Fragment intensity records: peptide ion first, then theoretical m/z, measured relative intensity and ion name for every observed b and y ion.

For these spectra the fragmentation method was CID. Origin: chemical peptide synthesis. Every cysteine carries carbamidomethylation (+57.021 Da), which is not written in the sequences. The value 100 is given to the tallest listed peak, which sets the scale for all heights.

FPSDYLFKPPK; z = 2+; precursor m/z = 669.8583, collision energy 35
```text
'244.17' '7.4' [y2]
'245.13' '4.4' [b2]
'332.16' '2.9' [b3]
'341.22' '50.0' [y3]
'365.24' '1.5' [y6²⁺]
'446.77' '5.9' [y7²⁺]
'447.19' '19.1' [b4]
'469.31' '14.7' [y4]
'499.75' '7.4' [b8²⁺]
'504.28' '4.4' [y8²⁺]
'547.80' '17.7' [y9²⁺]
'548.28' '11.8' [b9²⁺]
'596.32' '82.4' [y10²⁺]
'610.25' '11.8' [b5]
'616.38' '100.0' [y5]
'723.33' '19.1' [b6]
'729.47' '20.6' [y6]
'870.40' '16.2' [b7]
'892.53' '35.3' [y7]
'998.50' '45.6' [b8]
'1007.56' '10.3' [y8]
'1094.59' '30.9' [y9]
'1095.55' '14.7' [b9]
'1191.64' '14.7' [y10]
'1192.60' '8.8' [b10]
```

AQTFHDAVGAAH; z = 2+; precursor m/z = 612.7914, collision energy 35
```text
'200.10' '7.9' [b2]
'227.11' '12.4' [y2]
'298.15' '3.4' [y3]
'301.15' '9.0' [b3]
'355.17' '36.0' [y4]
'386.17' '5.6' [b7²⁺]
'389.19' '16.9' [y8²⁺]
'448.22' '4.5' [b4]
'454.24' '13.5' [y5]
'462.72' '9.0' [y9²⁺]
'464.22' '4.5' [b9²⁺]
'499.74' '7.9' [b10²⁺]
'513.24' '65.2' [y10²⁺]
'525.28' '23.6' [y6]
'535.26' '5.6' [b11²⁺]
'577.27' '21.4' [y11²⁺]
'585.28' '31.5' [b5]
'640.30' '32.6' [y7]
'700.30' '18.0' [b6]
'771.34' '13.5' [b7]
'777.36' '51.7' [y8]
'870.41' '41.6' [b8]
'924.43' '28.1' [y9]
'927.43' '12.4' [b9]
'998.47' '30.3' [b10]
'1025.48' '40.5' [y10]
'1069.51' '100.0' [b11]
```

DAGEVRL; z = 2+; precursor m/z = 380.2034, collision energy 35
```text
'132.10' '4.0' [y1]
'187.07' '43.0' [b2]
'244.09' '6.0' [b3]
'287.17' '2.0' [y5²⁺]
'288.20' '12.0' [y2]
'314.66' '4.0' [b6²⁺]
'322.69' '2.0' [y6²⁺]
'373.14' '17.0' [b4]
'387.27' '47.0' [y3]
'472.20' '5.0' [b5]
'516.31' '9.0' [y4]
'573.34' '100.0' [y5]
'628.30' '8.0' [b6]
```

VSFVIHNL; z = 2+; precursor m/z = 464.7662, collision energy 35
```text
'132.10' '1.0' [y1]
'187.11' '31.0' [b2]
'246.14' '4.0' [y2]
'334.18' '35.0' [b3]
'371.72' '40.0' [y6²⁺]
'383.20' '19.0' [y3]
'399.22' '25.0' [b7²⁺]
'415.23' '5.0' [y7²⁺]
'433.24' '29.0' [b4]
'496.29' '58.0' [y4]
'546.33' '7.0' [b5]
'595.36' '39.0' [y5]
'683.39' '6.0' [b6]
'742.42' '100.0' [y6]
'797.43' '14.0' [b7]
'829.46' '18.0' [y7]
```

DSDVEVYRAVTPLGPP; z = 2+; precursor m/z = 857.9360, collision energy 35
```text
'270.14' '4.0' [y3]
'480.28' '54.0' [y5]
'482.72' '1.0' [b8²⁺]
'581.33' '82.0' [y6]
'645.27' '2.0' [b6]
'649.86' '2.0' [y12²⁺]
'680.40' '3.0' [y7]
'723.37' '1.0' [b13²⁺]
'751.43' '8.0' [y8]
'751.88' '5.0' [b14²⁺]
'800.40' '18.0' [b15²⁺]
'808.34' '5.0' [b7]
'907.54' '5.0' [y9]
'964.44' '7.0' [b8]
'1035.47' '4.0' [b9]
'1070.60' '4.0' [y10]
'1134.54' '100.0' [b10]
'1169.67' '3.0' [y11]
'1235.59' '77.0' [b11]
'1298.71' '2.0' [y12]
'1445.73' '9.0' [b13]
'1502.75' '15.0' [b14]
```

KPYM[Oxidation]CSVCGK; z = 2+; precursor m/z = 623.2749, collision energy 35
```text
'204.13' '13.0' [y2]
'226.15' '16.0' [b2]
'355.65' '1.0' [y6²⁺]
'364.16' '37.0' [y3]
'389.22' '5.0' [b3]
'392.16' '1.0' [b6²⁺]
'429.17' '2.0' [y7²⁺]
'463.23' '6.0' [y4]
'510.70' '14.0' [y8²⁺]
'521.71' '2.0' [b8²⁺]
'536.25' '5.0' [b4]
'550.27' '17.0' [y5]
'559.23' '100.0' [y9²⁺]
'696.28' '3.0' [b5]
'710.30' '21.0' [y6]
'783.32' '3.0' [b6]
'857.33' '32.0' [y7]
'882.38' '33.0' [b7]
'1020.39' '46.0' [y8]
'1042.42' '27.0' [b8]
'1099.44' '18.0' [b9]
'1117.45' '58.0' [y9]
```

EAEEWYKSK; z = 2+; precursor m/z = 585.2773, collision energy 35
```text
'234.14' '50.0' [y2]
'362.24' '37.5' [y3]
'420.72' '25.0' [y6²⁺]
'459.17' '12.5' [b4]
'485.24' '50.0' [y7²⁺]
'520.76' '87.5' [y8²⁺]
'525.30' '100.0' [y4]
'645.25' '12.5' [b5]
'711.38' '100.0' [y5]
'840.43' '50.0' [y6]
'969.47' '25.0' [y7]
'1023.44' '12.5' [b8]
```

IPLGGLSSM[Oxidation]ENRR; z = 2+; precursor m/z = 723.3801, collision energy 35
```text
'211.14' '6.7' [b2]
'324.23' '13.3' [b3]
'331.22' '6.7' [y2]
'381.25' '13.3' [b4]
'438.27' '26.7' [b5]
'445.26' '100.0' [y3]
'448.21' '3.3' [y7²⁺]
'533.26' '23.3' [y9²⁺]
'551.36' '30.0' [b6]
'561.77' '50.0' [y10²⁺]
'574.31' '13.3' [y4]
'618.31' '63.3' [y11²⁺]
'636.32' '26.7' [b12²⁺]
'638.39' '26.7' [b7]
'666.84' '36.7' [y12²⁺]
'808.37' '10.0' [y6]
'872.45' '6.7' [b9]
'895.41' '13.3' [y7]
'1001.50' '43.3' [b10]
'1115.54' '3.3' [b11]
'1122.53' '13.3' [y10]
'1235.62' '3.3' [y11]
'1271.64' '76.7' [b12]
```

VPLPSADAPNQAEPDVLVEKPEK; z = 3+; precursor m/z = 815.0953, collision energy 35
```text
'310.21' '5.0' [b3]
'373.21' '5.0' [y3]
'471.29' '3.0' [y8²⁺]
'501.30' '7.0' [y4]
'565.33' '1.0' [b6]
'577.33' '19.0' [y10²⁺]
'630.35' '5.0' [y5]
'641.85' '2.0' [y11²⁺]
'677.37' '2.0' [y12²⁺]
'680.36' '5.0' [b7]
'729.41' '9.0' [y6]
'751.40' '19.0' [b8]
'842.50' '8.0' [y7]
'846.94' '9.0' [y15²⁺]
'848.45' '2.0' [b9]
'882.46' '16.0' [y16²⁺]
'939.98' '7.0' [y17²⁺]
'941.57' '4.0' [y8]
'962.49' '4.0' [b10]
'975.49' '3.0' [y18²⁺]
'1019.01' '6.0' [y19²⁺]
'1056.59' '2.0' [y9]
'1067.54' '100.0' [y20²⁺]
'1090.55' '5.0' [b11]
'1124.08' '16.0' [y21²⁺]
'1149.09' '2.0' [b22²⁺]
'1153.65' '43.0' [y10]
'1161.59' '4.0' [b12]
'1172.61' '2.0' [y22²⁺]
'1282.69' '5.0' [y11]
'1290.63' '21.0' [b13]
'1353.73' '3.0' [y12]
'1502.71' '2.0' [b15]
```

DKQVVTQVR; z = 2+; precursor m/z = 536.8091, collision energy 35
```text
'175.12' '3.0' [y1]
'244.13' '22.0' [b2]
'274.19' '5.0' [y2]
'285.67' '2.0' [b5²⁺]
'301.68' '2.0' [y5²⁺]
'336.19' '1.0' [b6²⁺]
'372.19' '27.0' [b3]
'402.25' '11.0' [y3]
'415.25' '4.0' [y7²⁺]
'471.26' '32.0' [b4]
'479.30' '64.0' [y8²⁺]
'503.29' '58.0' [y4]
'570.32' '21.0' [b5]
'602.36' '81.0' [y5]
'671.37' '5.0' [b6]
'701.43' '100.0' [y6]
'799.43' '3.0' [b7]
'829.49' '96.0' [y7]
'898.50' '6.0' [b8]
```

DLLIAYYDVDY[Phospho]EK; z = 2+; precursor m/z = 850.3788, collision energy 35
```text
'276.16' '3.0' [y2]
'342.20' '24.0' [b3]
'424.66' '2.0' [y6²⁺]
'455.29' '25.0' [b4]
'519.19' '26.0' [y3]
'526.32' '25.0' [b5]
'623.24' '3.0' [y9²⁺]
'634.21' '26.0' [y4]
'679.78' '7.0' [y10²⁺]
'689.39' '29.0' [b6]
'733.28' '18.0' [y5]
'736.32' '32.0' [y11²⁺]
'792.87' '3.0' [y12²⁺]
'967.48' '5.0' [b8]
'1011.37' '70.0' [y7]
'1066.55' '15.0' [b9]
'1174.43' '77.0' [y8]
'1181.57' '16.0' [b10]
'1245.47' '100.0' [y9]
'1358.56' '30.0' [y10]
'1424.60' '6.0' [b11]
'1471.64' '3.0' [y11]
'1553.64' '4.0' [b12]
```

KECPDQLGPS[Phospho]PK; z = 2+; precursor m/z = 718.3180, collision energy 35
```text
'244.17' '28.0' [y2]
'258.14' '12.0' [b2]
'339.66' '2.0' [y6²⁺]
'403.69' '3.0' [y7²⁺]
'418.18' '22.0' [b3]
'461.21' '2.0' [y8²⁺]
'464.71' '5.0' [b8²⁺]
'508.22' '16.0' [y4]
'515.23' '5.0' [b4]
'565.24' '46.0' [y5]
'589.75' '27.0' [y10²⁺]
'596.74' '10.0' [b10²⁺]
'630.26' '59.0' [b5]
'645.27' '27.0' [b11²⁺]
'654.27' '100.0' [y11²⁺]
'678.32' '42.0' [y6]
'758.31' '12.0' [b6]
'806.38' '2.0' [y7]
'871.40' '23.0' [b7]
'921.41' '18.0' [y8]
'928.42' '30.0' [b8]
'1018.46' '71.0' [y9]
'1025.47' '2.0' [b9]
'1178.49' '12.0' [y10]
'1192.47' '13.0' [b10]
'1289.52' '16.0' [b11]
'1307.53' '3.0' [y11]
```